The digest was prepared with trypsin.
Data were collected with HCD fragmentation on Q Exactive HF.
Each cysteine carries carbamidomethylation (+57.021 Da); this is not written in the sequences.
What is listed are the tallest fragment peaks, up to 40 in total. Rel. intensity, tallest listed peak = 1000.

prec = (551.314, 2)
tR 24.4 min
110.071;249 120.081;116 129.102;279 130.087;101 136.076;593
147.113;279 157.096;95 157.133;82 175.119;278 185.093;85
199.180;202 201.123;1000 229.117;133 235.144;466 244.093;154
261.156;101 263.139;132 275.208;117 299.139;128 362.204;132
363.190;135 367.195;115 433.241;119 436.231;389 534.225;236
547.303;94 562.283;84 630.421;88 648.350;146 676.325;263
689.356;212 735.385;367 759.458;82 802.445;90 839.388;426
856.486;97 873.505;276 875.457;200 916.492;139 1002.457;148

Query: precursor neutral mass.
The calculation (m/z − 1.00728) × 2 returns 1100.613 Da.

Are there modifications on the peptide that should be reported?
None to report.

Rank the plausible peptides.
  DLNEELLKK (confident)

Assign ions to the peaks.
m/z 147.113: y_1
m/z 275.208: y_2
m/z 630.421: y_5
m/z 759.458: y_6
m/z 873.505: y_7
m/z 229.117: b_2
m/z 129.102: y_1-18
m/z 130.087: y_1-17
m/z 856.486: y_7-17
m/z 201.123: a_2

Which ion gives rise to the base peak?
Ion a_2 is the peak at m/z 201.123: the first 2 residues (DL), charge 1+, minus CO.

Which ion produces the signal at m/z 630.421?
At m/z 630.421 the ion is y_5, which denotes the last 5 residues (ELLKK), charge 1+.

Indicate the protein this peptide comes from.
3-oxoacyl-[acyl-carrier-protein] reductase (CBR4, A4IFA7), residues 188 to 196.

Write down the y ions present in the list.
y1, y2, y5, y6 and y7.